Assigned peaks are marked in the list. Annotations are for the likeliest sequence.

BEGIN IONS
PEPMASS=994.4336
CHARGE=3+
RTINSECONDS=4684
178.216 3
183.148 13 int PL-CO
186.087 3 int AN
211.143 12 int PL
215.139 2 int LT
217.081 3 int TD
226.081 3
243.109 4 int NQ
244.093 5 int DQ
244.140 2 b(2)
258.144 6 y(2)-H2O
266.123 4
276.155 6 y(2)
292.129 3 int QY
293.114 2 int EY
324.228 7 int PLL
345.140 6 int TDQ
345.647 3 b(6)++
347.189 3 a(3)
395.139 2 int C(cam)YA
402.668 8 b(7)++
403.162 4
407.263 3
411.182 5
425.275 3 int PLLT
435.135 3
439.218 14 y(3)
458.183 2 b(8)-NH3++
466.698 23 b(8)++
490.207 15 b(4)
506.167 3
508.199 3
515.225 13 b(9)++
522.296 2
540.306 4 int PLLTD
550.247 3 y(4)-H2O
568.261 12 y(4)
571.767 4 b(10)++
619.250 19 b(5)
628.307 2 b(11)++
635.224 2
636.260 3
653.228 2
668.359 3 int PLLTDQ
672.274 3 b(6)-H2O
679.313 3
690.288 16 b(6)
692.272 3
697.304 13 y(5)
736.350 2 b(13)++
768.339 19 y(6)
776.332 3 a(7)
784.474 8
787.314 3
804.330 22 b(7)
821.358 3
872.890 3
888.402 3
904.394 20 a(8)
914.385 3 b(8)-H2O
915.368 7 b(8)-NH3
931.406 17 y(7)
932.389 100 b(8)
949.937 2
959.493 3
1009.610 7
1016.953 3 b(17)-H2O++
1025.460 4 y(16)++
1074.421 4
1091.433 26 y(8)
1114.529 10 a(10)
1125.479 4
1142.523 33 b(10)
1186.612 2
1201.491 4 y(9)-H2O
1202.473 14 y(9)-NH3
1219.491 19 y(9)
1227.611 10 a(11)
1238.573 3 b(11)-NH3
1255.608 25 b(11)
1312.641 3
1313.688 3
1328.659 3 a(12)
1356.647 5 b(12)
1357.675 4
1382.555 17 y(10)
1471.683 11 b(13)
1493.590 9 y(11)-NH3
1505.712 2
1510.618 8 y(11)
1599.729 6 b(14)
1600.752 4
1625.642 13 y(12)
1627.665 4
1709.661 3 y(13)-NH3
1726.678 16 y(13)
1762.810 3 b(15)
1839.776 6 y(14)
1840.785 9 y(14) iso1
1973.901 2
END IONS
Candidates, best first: {"RSMDEANQPLLTDQYQC(cam)YAEEYEK": "99%"}
Modifications: carbamidomethylation on C17; Molecular formula: C126H189N33O47S2; Cleavages seen: 20 of 23; Organism: Homo sapiens; Measured neutral mass: 2980.279 Da

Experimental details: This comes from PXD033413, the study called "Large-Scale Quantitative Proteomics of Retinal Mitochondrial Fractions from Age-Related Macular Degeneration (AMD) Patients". Organism(s): Homo sapiens. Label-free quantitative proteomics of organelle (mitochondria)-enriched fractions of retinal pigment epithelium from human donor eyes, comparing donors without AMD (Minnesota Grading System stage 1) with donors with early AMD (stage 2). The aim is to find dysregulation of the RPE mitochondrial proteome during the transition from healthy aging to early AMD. Conditions of this sample: material: retinal pigment epithelium, organelle-enriched fraction; clinical group: early AMD (Minnesota Grading System stage 2). Protease: trypsin. Recorded on Orbitrap Fusion Lumos.